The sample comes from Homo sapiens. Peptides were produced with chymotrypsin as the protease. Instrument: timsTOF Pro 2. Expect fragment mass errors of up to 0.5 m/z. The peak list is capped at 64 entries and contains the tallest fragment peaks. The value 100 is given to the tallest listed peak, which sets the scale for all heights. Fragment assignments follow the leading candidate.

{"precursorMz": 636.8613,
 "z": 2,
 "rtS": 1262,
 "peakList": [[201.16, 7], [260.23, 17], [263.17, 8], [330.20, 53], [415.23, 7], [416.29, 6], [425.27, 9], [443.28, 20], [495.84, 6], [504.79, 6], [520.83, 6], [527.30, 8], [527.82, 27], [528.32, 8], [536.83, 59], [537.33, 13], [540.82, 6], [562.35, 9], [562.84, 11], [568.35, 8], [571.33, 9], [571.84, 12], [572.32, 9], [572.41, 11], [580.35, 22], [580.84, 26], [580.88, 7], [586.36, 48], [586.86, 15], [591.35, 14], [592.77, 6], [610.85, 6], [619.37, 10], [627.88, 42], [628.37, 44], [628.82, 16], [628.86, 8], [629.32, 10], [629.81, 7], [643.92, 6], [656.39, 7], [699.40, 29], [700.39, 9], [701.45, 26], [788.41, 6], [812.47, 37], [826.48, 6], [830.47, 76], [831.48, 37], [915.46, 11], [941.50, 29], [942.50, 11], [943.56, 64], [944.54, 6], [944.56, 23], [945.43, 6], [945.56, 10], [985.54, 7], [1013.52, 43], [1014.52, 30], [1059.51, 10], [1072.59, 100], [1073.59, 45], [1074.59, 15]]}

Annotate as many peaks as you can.
260.23 is y2 +KL | 572.41 is y5 +RGV | 701.45 is y6 +E | 830.47 is y7 +E | 943.56 is y8 +I | 1072.59 is y9 +E | 536.83 is y9++ | 586.36 is y10++ +V | 201.16 is b2 +TV | 330.20 is b3 +E | 443.28 is b4 +I | 1013.52 is b9 | 571.33 is b10++ +K | 527.82 is y9-H2O++ | 425.27 is b4-H2O | 415.23 is a4 | 985.54 is a9 | 627.88 is prec-H2O++ | 831.48 is y7 M+1 | 944.54 is y8 M+1 | 1014.52 is b9 M+1 | 1073.59 is y9 M+1

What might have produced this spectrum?
TVEIEERGVKL 99%

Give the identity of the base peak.
m/z: 1072.59 | Ion: y9 | Description: the last 9 residues (EIEERGVKL), charge 1+

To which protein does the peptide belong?
Septin-2 (SEPTIN2, Q15019), residues 85 to 95.

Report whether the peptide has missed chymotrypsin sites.
No missed sites.